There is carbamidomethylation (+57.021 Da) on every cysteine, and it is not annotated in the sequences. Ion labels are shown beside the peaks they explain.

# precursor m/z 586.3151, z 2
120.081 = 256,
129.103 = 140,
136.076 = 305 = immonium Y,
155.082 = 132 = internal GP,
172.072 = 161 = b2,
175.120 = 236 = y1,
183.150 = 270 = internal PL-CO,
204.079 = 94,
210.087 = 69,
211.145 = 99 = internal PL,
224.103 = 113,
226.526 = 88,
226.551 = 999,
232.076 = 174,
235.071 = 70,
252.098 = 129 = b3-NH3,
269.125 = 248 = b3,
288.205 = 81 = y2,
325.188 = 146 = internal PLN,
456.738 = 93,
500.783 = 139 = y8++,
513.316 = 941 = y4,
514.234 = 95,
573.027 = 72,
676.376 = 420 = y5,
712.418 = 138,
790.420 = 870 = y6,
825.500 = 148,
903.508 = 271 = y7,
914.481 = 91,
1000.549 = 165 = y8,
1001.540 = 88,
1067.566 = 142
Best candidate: NGPLNYPQLR
Match probability: 0.85
Not ruled out: NGPLNYPQIR - 0.15
Mass alone cannot separate the I and L versions.
Formula: C52H82N16O15 | Calculated monoisotopic mass: 1170.6146 Da | Mass error: +0.9 ppm | Intensity explained: 62% | Cleavages seen: 7 of 9 | Neutral mass: 1170.616 Da

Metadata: Species of origin: Fomitopsis pinicola. The proteins were cleaved with trypsin. The mass spectrometer was Orbitrap Exploris 480.